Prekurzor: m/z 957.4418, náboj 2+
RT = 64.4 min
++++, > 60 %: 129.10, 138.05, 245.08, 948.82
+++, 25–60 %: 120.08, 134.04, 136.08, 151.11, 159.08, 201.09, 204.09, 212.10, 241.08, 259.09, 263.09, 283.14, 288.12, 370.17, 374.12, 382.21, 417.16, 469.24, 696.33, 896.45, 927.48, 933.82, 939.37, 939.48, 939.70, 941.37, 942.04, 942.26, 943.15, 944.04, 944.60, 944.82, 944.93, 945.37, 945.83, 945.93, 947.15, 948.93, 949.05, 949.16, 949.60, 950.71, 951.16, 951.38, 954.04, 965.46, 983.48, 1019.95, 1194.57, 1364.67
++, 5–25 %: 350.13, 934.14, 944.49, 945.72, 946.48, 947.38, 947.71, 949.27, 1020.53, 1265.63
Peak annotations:
120.08 imm F
134.04 y1
136.08 imm Y
245.08 y2-H2O
263.09 y2
283.14 int(PNA)
288.12 int(SAE)
350.13 int(YAD)
370.17 int(SPNA)
374.12 y3-H2O
382.21 int(PNAV)
417.16 int(SAEE)
469.24 int(PNAVS)
696.33 b6
896.45 b8
948.93 p-NH3(2+)
965.46 b9-H2O
983.48 b9
1194.57 b11
1364.67 b13
Best candidate: AKYADFSISPNAVSAEED
Assignment confidence: strong
Runners-up: none in contention
Mods: none
Precursor mass error: -0.0 ppm
Share of listed intensity explained: 34%
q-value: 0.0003
Protein: Microfibril-associated glycoprotein 4 (MFAP4, P55083)
Location: 142-159
Species: Homo sapiens
Neutral mass: 1912.869 Da

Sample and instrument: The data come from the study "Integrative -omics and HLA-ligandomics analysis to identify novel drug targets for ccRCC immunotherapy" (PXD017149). Taxon: Homo sapiens. Experimental condition: material: tumor tissue; clinical group: clear cell renal cell carcinoma; extract: HLA class II peptides (Tü39 and L243 immunoprecipitation). Digestion enzyme: none used. Spectra from LTQ Orbitrap, fragmentation method HCD.